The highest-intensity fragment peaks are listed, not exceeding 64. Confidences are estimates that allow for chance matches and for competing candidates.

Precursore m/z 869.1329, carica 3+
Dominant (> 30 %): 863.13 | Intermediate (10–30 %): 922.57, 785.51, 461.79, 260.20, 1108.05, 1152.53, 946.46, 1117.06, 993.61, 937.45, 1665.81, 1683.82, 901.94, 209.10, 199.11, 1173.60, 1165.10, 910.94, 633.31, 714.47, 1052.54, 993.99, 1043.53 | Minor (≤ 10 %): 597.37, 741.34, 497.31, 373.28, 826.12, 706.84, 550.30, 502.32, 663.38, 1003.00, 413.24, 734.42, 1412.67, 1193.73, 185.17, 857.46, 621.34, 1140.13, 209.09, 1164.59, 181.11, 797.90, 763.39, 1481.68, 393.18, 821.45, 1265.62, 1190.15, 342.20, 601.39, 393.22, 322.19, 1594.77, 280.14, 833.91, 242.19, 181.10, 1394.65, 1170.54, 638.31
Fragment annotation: 181.11 [internal-AH-CO]; 199.11 [a2]; 209.09 [b2-H2O]; 209.10 [internal-AH]; 242.19 [y2-H2O]; 260.20 [y2]; 280.14 [internal-AHA]; 322.19 [internal-LAH]; 342.20 [internal-LVE]; 373.28 [y3]; 393.22 [internal-LAHA]; 413.24 [internal-ALVE]; 461.79 [y8²⁺]; 497.31 [y9²⁺]; 502.32 [y4]; 597.37 [y11²⁺]; 601.39 [y5]; 633.31 [b11-H2O²⁺]; 638.31 [b6-H2O]; 706.84 [b12²⁺]; 714.47 [y6]; 741.34 [b13-H2O²⁺]; 785.51 [y7]; 797.90 [b14-H2O²⁺]; 826.12 [y22³⁺]; 863.13 [precursor-H2O³⁺]; 901.94 [b16-H2O²⁺]; 910.94 [b16²⁺]; 922.57 [y8]; 937.45 [b17-H2O²⁺]; 946.46 [b17²⁺]; 993.61 [y9]; 993.99 [b18-H2O²⁺]; 1003.00 [b18²⁺]; 1043.53 [b19-H2O²⁺]; 1052.54 [b19²⁺]; 1108.05 [b20-H2O²⁺]; 1117.06 [b20²⁺]; 1152.53 [b10-H2O]; 1164.59 [b21-H2O²⁺]; 1165.10 [b21-NH3²⁺]; 1170.54 [b10]; 1173.60 [b21²⁺]; 1190.15 [y21²⁺]; 1193.73 [y11]; 1265.62 [b11-H2O]; 1394.65 [b12-H2O]; 1412.67 [b12]; 1481.68 [b13-H2O]; 1594.77 [b14-H2O]; 1665.81 [b15-H2O]; 1683.82 [b15]
Putative IDs: {"EPTTNLDRENIESLAHALVEIIK": "99%"}
Mods: none
Theoretical neutral mass: 2604.3759 Da
Error: +0.4 ppm
Explained intensity: 89%
Cleavages seen: 12 of 22
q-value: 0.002
Organism: Homo sapiens
Specificity: one end was not made by the enzyme
Order not shown by the fragments: T3-N10, I11-E12, S13-L14, I22-K23

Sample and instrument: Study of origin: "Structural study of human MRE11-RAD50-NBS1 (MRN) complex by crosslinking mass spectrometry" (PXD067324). This sample is of Homo sapiens origin. Sample conditions: material: purified recombinant MRN complex with ATM and DNA; strain: Expi293F (expression host); treatment: BS3 crosslinking with 80 bp dsDNA, ATP and ATM; extract: in-gel trypsin digest. The digestion used trypsin. Measurements were performed with Orbitrap Exploris 480 as the instrument. The peak lists were processed by MaxQuant, which moves fragments of known charge to their 1+ m/z.